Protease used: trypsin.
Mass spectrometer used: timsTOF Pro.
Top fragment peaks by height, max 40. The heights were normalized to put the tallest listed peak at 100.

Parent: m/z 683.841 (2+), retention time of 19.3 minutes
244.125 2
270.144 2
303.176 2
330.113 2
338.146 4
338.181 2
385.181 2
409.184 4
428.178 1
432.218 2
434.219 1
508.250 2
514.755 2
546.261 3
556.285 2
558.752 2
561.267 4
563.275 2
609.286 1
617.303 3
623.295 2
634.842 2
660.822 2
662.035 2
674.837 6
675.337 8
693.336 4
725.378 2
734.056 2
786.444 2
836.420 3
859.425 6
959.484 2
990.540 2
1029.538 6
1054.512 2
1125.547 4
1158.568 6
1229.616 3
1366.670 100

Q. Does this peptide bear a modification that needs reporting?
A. No modifications to list.

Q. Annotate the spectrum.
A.
| m/z | ion |
|---|---|
| 303.176 | y(3) +AGR |
| 432.218 | y(4) +E |
| 561.267 | y(5) +E |
| 859.425 | y(8) +NAL |
| 1029.538 | y(10) +AV |
| 1158.568 | y(11) +E |
| 1229.616 | y(12) +A |
| 338.146 | b(3) +HAE |
| 409.184 | b(4) +A |
| 508.250 | b(5) +V |
| 693.336 | b(7) +NA |
| 674.837 | prec-H2O^2+ |
| 675.337 | prec-NH3^2+ |
| 1366.670 | prec |

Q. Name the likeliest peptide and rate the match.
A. HAEAVNALEEAGR (99%)